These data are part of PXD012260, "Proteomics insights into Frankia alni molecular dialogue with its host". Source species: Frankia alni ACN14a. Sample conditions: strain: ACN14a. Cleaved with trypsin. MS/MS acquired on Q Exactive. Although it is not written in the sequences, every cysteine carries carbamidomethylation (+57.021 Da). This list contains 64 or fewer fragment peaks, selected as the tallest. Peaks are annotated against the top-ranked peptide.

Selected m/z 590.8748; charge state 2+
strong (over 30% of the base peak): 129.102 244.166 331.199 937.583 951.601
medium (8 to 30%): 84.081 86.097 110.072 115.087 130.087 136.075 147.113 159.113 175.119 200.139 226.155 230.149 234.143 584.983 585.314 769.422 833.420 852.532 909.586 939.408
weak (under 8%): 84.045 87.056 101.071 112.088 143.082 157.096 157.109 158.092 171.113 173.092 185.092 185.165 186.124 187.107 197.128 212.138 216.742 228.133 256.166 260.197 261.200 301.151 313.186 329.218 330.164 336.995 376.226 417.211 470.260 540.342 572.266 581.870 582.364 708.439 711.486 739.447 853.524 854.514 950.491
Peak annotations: {"immonium E-H2O": 84.045, "immonium K-NH3": 84.081, "immonium L/I": 86.097, "immonium R-NH3": 112.088, "y1-H2O": 129.102, "y1-NH3": 130.087, "y1": 147.113, "b2-H2O": 212.138, "y2-H2O": 226.155, "b2": 230.149, "y2": 244.166, "b3": 329.218, "y4": 470.260, "parent-H2O 2+": 581.870, "parent-NH3 2+": 582.364, "b6": 711.486, "y6": 739.447, "y7": 852.532, "a8": 909.586, "b8": 937.583, "y8": 951.601}
Best match: TKVIRLPEPK, 0.99
Mods: none
Monoisotopic mass: 1179.7339 Da
Precursor mass error: +0.9 ppm
Matched intensity: 57%
Cleavages seen: 6 of 9
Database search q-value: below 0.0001
Taxon: Frankia alni
Precursor neutral mass: 1179.735 Da
Stretches of unproven order: T1-K2, R5-L6, P7-E8